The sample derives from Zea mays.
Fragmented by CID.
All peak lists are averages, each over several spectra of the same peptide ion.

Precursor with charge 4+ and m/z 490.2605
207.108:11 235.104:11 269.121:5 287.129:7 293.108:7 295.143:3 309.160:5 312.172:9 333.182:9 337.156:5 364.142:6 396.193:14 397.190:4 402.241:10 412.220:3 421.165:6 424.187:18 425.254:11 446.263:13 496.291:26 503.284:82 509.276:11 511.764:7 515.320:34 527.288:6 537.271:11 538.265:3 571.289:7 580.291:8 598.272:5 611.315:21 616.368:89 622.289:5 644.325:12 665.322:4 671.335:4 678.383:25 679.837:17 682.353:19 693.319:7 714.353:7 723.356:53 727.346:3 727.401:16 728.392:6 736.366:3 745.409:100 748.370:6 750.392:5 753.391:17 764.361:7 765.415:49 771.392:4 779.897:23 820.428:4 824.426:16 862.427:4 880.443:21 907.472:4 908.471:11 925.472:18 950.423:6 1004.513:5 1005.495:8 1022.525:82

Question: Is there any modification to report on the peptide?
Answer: No, there is none to report.

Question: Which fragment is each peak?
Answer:
m/z 312.17: y2 +HR
m/z 425.25: y3 +L
m/z 496.29: y4 +A
m/z 611.32: y5 +D
m/z 682.35: y6 +A
m/z 753.39: y7 +A
m/z 824.43: y8 +A
m/z 925.47: y9 +T
m/z 309.16: y9+++
m/z 1022.53: y10 +P
m/z 511.76: y10++
m/z 580.29: y11++ +H
m/z 644.33: y13++ +GA
m/z 679.84: y14++ +A
m/z 723.36: y15++ +S
m/z 779.90: y16++ +L
m/z 287.13: b3 +AQS
m/z 728.39: b8
m/z 295.14: y2-NH3
m/z 665.32: y6-NH3
m/z 736.37: y7-NH3
m/z 907.47: y9-H2O
m/z 1004.51: y10-H2O
m/z 1005.50: y10-NH3
m/z 571.29: y11-H2O++
m/z 671.34: y14-NH3++
m/z 714.35: y15-H2O++
m/z 771.39: y16-NH3++
m/z 269.12: b3-H2O
m/z 337.16: AGAH internal

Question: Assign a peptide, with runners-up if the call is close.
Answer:
1. AQSLLSAGAHPTAAADALHR [99%]

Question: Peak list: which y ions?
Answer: y2, y3, y4, y5, y6, y7, y8, y9, y10, y11, y13, y14, y15 and y16.

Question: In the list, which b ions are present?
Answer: b3 and b8.

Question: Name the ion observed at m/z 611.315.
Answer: That peak, m/z 611.315, is y5: the last 5 residues (DALHR), charge 1+.